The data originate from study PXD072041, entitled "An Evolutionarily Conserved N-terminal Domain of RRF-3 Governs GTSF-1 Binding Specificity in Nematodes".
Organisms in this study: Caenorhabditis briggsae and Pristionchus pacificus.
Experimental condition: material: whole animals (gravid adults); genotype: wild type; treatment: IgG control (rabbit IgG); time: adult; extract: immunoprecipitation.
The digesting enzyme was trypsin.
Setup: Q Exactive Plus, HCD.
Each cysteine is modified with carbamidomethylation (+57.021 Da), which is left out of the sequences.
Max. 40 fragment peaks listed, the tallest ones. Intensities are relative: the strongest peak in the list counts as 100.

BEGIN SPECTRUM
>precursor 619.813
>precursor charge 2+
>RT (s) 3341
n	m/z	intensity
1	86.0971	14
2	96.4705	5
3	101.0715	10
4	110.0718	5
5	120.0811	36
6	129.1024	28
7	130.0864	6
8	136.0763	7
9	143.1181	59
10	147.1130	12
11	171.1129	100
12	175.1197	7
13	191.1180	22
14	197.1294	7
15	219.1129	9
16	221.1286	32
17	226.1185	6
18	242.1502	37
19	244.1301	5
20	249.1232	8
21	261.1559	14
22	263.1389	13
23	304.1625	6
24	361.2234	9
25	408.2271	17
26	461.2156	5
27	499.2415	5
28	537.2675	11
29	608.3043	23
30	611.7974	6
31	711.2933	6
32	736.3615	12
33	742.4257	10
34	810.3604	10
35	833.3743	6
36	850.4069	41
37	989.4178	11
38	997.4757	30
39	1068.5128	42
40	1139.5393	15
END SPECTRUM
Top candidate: VAAFNQAEFNK (0.99)
Calculated monoisotopic mass: 1237.6091 Da
Bonds covered: 10 of 10
Protein's organism: Pristionchus pacificus
Measured neutral mass: 1237.611 Da
Residues whose order the peaks leave open: none
Labelled peaks:
imm(Q) 101.0715
imm(F) 120.0811
y1-H2O 129.1024
y1-NH3 130.0864
a2 143.1181
y1 147.1130
b2 171.1129
internal AF-CO 191.1180
internal AF 219.1129
b3 242.1502
y2-NH3 244.1301
y2 261.1559
y3 408.2271
internal AFNQ 461.2156
y8²⁺ 499.2415
y4 537.2675
y5 608.3043
y6 736.3615
y7-NH3 833.3743
y7 850.4069
y8 997.4757
y9 1068.5128
y10 1139.5393